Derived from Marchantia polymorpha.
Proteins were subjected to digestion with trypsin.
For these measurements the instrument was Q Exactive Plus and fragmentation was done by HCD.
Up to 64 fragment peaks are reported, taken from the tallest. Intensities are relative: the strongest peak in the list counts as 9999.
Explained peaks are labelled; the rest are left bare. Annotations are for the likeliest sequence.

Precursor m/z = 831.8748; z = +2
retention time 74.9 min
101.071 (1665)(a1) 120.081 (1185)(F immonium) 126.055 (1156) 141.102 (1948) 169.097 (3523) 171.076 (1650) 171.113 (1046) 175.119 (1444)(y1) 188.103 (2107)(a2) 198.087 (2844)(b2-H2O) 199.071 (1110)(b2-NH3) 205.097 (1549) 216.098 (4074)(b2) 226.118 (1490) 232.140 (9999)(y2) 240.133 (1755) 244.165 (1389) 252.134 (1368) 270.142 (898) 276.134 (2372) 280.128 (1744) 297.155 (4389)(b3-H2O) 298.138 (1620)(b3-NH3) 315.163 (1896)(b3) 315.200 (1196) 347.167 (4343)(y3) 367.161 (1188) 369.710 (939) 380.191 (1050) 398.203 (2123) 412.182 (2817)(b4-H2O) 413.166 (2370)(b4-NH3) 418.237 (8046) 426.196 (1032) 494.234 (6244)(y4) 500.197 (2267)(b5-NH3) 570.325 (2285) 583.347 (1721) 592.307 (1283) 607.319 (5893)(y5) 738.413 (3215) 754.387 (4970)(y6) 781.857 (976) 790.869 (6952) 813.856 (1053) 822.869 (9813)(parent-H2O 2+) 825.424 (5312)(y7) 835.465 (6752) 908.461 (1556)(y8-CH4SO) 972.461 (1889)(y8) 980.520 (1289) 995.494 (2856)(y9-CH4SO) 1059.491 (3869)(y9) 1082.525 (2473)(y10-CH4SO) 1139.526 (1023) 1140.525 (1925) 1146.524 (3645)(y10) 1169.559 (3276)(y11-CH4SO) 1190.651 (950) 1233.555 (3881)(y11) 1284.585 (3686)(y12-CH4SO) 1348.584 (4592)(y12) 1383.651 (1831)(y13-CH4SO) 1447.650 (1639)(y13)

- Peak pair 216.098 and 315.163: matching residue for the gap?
  That is a gap of 99.065, so it matches valine (V) (residue mass 99.068).

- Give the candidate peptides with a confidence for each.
  QSVDSSSM(ox)AFLFDGR
Probability correct: 99%
Runners-up: none

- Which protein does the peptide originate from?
  Small ubiquitin-related modifier (AXG93_4324s1380, A0A176W1D5), residues 62 to 76.

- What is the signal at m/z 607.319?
  What appears at m/z 607.319 is y5, namely the last 5 residues (LFDGR), charge 1+.

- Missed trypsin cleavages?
  There are none.